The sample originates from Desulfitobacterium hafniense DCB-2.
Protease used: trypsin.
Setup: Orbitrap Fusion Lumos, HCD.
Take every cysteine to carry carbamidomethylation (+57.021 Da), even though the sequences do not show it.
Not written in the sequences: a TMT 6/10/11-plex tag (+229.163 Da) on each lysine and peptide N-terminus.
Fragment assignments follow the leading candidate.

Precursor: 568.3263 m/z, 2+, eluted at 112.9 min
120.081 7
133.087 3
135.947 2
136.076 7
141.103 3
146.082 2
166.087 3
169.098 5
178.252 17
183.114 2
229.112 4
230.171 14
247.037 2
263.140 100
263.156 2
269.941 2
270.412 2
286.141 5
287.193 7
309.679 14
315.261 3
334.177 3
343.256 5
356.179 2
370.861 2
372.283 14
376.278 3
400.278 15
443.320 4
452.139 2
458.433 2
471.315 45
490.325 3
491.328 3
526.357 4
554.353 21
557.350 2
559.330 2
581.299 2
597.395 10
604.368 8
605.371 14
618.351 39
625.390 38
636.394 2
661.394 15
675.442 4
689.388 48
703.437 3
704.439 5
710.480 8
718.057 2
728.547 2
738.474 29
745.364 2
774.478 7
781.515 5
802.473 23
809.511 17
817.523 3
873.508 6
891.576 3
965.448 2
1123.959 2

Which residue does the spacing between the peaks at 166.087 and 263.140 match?
Peak-to-peak difference 97.053; matches proline (P), residue mass 97.053.

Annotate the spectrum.
- imm F, 120.081
- internal-AP-CO, 141.103
- y_1, 166.087
- internal-AP, 169.098
- whole tag, 230.171
- y_2, 263.140
- b_1, 287.193
- y_3, 334.177
- a_2, 372.283
- b_2, 400.278
- a_3, 443.320
- b_3, 471.315
- b_4-CH4SO, 554.353
- b_4, 618.351
- b_5-CH4SO, 625.390
- a_5, 661.394
- b_5, 689.388
- b_6-CH4SO, 738.474
- a_6, 774.478
- b_6, 802.473
- b_7-CH4SO, 809.511
- b_7, 873.508

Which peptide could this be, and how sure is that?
{"GIAM[Oxidation]ALAPF": "99%"}

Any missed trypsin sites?
Zero missed sites.